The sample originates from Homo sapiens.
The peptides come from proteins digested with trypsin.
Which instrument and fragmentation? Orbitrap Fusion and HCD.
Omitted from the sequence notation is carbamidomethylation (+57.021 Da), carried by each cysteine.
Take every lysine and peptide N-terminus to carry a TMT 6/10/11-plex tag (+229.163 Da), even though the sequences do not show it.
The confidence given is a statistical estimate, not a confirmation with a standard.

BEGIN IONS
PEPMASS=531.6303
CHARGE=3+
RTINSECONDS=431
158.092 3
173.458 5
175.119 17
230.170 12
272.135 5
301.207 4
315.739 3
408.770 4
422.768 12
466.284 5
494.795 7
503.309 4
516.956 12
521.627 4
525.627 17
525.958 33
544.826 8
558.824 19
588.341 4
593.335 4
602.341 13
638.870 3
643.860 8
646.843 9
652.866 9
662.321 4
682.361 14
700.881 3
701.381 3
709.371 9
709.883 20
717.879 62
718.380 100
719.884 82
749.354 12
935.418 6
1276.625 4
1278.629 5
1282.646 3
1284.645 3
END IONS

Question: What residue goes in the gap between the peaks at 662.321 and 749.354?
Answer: A gap of 87.033 fits serine (S), residue mass 87.032.

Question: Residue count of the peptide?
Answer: 11 residues.

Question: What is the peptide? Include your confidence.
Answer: AKGESGQSTNR (0.99)

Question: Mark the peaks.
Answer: 158.092 is y1-NH3, 175.119 is y1, 230.170 is tag ion, 272.135 is y2-NH3, 301.207 is b1, 422.768 is b4++, 466.284 is b5++, 494.795 is b6++, 525.627 is prec-H2O+++, 525.958 is prec-NH3+++, 558.824 is b7++, 593.335 is b8-H2O++, 602.341 is b8++, 643.860 is b9-H2O++, 646.843 is y10++, 652.866 is b9++, 662.321 is y6, 700.881 is b10-H2O++, 701.381 is b10-H2O++ iso1, 709.883 is b10++, 749.354 is y7, 935.418 is y9

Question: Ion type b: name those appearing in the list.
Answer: b1, b4, b5, b6, b7, b8, b9 and b10.

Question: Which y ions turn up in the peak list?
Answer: y1, y6, y7, y9 and y10.

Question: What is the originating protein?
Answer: Semenogelin-1 (SEMG1, P04279), residues 403 to 413.

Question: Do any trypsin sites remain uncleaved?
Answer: Count: 1. Location: after K2.